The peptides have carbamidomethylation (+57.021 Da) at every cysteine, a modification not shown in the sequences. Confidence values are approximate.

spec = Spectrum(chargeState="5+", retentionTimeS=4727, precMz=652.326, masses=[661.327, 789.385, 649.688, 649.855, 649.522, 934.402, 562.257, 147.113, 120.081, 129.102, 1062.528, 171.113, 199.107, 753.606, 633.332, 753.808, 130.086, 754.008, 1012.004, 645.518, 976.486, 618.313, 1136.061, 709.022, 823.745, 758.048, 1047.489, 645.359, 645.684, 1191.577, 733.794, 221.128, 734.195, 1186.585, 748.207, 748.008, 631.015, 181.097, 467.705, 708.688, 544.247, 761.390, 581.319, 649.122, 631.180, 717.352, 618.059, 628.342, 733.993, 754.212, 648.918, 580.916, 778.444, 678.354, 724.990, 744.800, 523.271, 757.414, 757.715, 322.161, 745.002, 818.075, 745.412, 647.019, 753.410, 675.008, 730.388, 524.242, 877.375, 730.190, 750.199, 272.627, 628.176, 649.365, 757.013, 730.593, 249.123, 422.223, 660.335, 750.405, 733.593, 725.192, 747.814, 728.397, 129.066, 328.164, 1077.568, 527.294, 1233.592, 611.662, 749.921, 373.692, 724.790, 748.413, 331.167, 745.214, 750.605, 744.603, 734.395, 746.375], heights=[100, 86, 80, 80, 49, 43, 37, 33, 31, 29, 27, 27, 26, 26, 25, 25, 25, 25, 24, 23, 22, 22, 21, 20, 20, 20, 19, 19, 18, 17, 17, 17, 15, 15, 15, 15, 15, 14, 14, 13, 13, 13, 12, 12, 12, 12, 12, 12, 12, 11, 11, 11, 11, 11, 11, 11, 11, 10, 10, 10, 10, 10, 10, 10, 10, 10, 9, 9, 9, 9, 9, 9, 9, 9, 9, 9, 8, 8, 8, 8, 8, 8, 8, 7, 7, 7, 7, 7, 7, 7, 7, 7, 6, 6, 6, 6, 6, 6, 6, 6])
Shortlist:
1) (carb)-SSRTSVQPTFTASQYRALSVLGCGHTSSTK (good)
Mods: carbamylation on the N-terminus | Monoisotopic mass: 3256.5895 Da | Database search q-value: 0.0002 | Measured neutral mass: 3256.594 Da
Ion assignments: 120.08 -> Imm-F, 129.10 -> y1-H2O, 130.09 -> y1-NH3, 147.11 -> y1, 171.11 -> int. LG, 181.10 -> int. PT-H2O, 199.11 -> int. PT, 221.13 -> int. TF-CO, 249.12 -> int. TF, 272.63 -> b5-H2O²⁺, 322.16 -> b6-H2O²⁺, 331.17 -> b6²⁺, 422.22 -> y4, 467.71 -> y9²⁺, 523.27 -> y5, 524.24 -> y10²⁺, 544.25 -> b5-H2O, 562.26 -> b5, 633.33 -> a6, 648.92 -> p-NH3⁵⁺, 649.12 -> p-NH3⁵⁺ iso1, 660.34 -> y6, 661.33 -> b6, 675.01 -> y19³⁺, 708.69 -> y20³⁺, 709.02 -> y20³⁺ iso1, 717.35 -> y7, 757.72 -> y21³⁺, 758.05 -> y21³⁺ iso1, 761.39 -> a7, 789.39 -> b7, 823.75 -> y23³⁺, 877.38 -> y8, 934.40 -> y9, 976.49 -> y18²⁺, 1012.00 -> y19²⁺, 1047.49 -> y10, 1062.53 -> y20²⁺, 1136.06 -> y21²⁺, 1186.59 -> y22²⁺, 1233.59 -> y12

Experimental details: Digestion of the proteins employed trypsin. Instrument: Orbitrap Exploris 480; fragmentation: HCD.